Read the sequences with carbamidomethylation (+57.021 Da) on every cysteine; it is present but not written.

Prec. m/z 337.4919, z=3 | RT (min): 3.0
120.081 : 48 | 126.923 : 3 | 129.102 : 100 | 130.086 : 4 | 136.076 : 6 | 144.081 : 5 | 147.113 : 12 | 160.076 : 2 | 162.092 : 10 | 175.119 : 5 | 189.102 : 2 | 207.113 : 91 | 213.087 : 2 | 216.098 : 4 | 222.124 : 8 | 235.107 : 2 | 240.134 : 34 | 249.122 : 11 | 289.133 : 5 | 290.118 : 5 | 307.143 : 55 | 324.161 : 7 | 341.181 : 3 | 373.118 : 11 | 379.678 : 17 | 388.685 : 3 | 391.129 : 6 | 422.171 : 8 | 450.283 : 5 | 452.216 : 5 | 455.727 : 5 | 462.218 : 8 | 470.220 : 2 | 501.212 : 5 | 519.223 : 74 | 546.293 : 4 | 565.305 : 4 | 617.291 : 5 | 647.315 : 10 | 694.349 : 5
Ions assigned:
120.081  immonium F
129.102  y1-H2O
130.086  y1-NH3
147.113  y1
207.113  a2
213.087  int(PD)
235.107  b2
289.133  y2-H2O
290.118  y2-NH3
307.143  y2
324.161  y5++
341.181  int(KPD)
373.118  int(PDC)
379.678  y6-H2O++
388.685  y6++
422.171  y3
462.218  y7++
501.212  y4-H2O
519.223  y4
647.315  y5
Putative IDs:
* SFEKPDCK (99%)
Bond coverage: 7 of 7; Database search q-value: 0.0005; Measured neutral mass: 1009.454 Da

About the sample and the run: The sample was digested using trypsin. Fragmentation = HCD.